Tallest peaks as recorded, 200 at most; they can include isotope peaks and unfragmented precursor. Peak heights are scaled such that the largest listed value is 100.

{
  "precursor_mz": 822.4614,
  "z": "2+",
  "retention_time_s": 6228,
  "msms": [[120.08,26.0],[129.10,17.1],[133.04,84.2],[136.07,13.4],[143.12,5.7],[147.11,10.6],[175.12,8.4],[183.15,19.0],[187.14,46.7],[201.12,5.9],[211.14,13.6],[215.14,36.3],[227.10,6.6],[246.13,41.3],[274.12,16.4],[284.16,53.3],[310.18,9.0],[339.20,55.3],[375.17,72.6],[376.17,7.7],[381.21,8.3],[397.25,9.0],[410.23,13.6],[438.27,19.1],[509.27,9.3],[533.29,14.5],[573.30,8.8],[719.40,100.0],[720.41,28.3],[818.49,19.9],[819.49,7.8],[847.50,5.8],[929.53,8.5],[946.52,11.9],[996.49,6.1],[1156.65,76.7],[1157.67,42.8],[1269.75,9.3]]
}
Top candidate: TLC(+57.02)LPLQVPLQAYK
Match probability: 99%
Mass error: -2.1 ppm
Backbone bonds with an ion: 10 of 13
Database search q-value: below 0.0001
Taxon: Rattus norvegicus
Observed mass: 1642.908 Da
Interpreted peaks:
y1-H2O 129.10
Imm-C(cam) 133.04
Imm-Y 136.07
y1 147.11
int(LP-CO) 183.15
a2 187.14
int(LP) 211.14
b2 215.14
int(LC(+57.02)-CO) 246.13
int(LC(+57.02)) 274.12
y2 310.18
int(PLQ) 339.20
b3 375.17
b3 iso1 376.17
y3 381.21
int(PLQV) 438.27
y4 509.27
int(PLQAY) 573.30
y6 719.40
y7 818.49
y7 iso1 819.49
y8-NH3 929.53
y8 946.52
y10 1156.65
y10 iso1 1157.67
y11 1269.75

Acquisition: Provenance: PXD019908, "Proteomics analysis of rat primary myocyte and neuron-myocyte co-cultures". Source species: Rattus norvegicus. Peptides were generated by digestion with trypsin. Acquisition instrument: Q Exactive.